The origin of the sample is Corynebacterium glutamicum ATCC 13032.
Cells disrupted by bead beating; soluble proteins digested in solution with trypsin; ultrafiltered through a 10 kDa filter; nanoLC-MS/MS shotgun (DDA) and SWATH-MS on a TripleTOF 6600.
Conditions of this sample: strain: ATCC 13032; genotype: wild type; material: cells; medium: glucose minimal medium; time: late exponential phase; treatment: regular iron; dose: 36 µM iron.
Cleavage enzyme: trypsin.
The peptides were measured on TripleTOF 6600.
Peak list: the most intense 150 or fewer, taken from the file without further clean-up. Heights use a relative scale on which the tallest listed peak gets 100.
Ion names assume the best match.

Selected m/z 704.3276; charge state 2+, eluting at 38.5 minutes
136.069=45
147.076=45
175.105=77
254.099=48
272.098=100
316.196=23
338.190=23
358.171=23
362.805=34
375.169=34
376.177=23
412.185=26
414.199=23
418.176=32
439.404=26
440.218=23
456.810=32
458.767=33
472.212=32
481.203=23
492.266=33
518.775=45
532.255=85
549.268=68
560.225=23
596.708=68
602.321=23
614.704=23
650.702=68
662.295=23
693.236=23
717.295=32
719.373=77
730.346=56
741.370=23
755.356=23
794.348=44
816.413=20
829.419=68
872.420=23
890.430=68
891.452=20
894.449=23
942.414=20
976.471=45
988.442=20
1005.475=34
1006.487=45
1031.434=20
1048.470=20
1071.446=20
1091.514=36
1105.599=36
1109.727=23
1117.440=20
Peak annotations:
m/z 549.27: y4+
m/z 719.37: y6+
m/z 890.43: y8+
m/z 1005.48: y9+
m/z 532.26: y4-NH3+
m/z 816.41: y7-NH3+
m/z 988.44: y9-NH3+
m/z 147.08: a2+
m/z 375.17: int. PNY
Best candidate: SSDLDGNGLPNYR, 0.90
PTMs: none
Calculated mass: 1406.6426 Da
Mass error: -1.4 ppm
Share of listed intensity explained: 22%
Order not fixed by the main ion series: S1-L4, G6-N7, G8-L9, P10-R13